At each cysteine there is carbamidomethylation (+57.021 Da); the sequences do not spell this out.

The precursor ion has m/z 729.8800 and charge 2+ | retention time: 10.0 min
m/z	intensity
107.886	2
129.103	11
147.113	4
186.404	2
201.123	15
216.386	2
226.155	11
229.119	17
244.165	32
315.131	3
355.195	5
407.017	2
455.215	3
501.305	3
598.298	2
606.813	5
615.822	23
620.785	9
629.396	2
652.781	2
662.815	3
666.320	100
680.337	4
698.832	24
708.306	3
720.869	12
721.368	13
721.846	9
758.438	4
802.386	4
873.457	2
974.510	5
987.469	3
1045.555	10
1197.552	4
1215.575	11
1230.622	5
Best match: VEGQATDEKKEPK
Reliability: confident
Alternatives: none
Chemical formula: C61H103N17O24
Error: +6.3 ppm
Share of listed intensity explained: 54%
Protein: SWI/SNF complex subunit SMARCC2 (SMARCC2, Q8TAQ2)
Residues: 761-773
Protein's organism: Homo sapiens
Residues whose order the peaks leave open: G3-Q4, K10-E11
Matched peaks: 244.165 is y2; 615.822 is y11²⁺; 229.119 is b2; 201.123 is a2; 721.368 is prec-NH3²⁺; 720.869 is prec-H2O²⁺; 1215.575 is b11; 226.155 is y2-H2O; 129.103 is y1-H2O; 1045.555 is y9; 606.813 is y11-H2O²⁺; 355.195 is y3-H2O; 974.510 is y8; 1230.622 is y11; 680.337 is y12²⁺; 1197.552 is b11-H2O; 758.438 is y6; 147.113 is y1; 315.131 is int EGQ; 501.305 is y4; 629.396 is y5; 873.457 is y7

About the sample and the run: Sample species: Homo sapiens. The sample: strain: UT-7; material: cultured cells; fraction: SCX fraction 2; method: Q Exactive, label-free. Cleavage enzyme: trypsin. Fragmentation | HCD.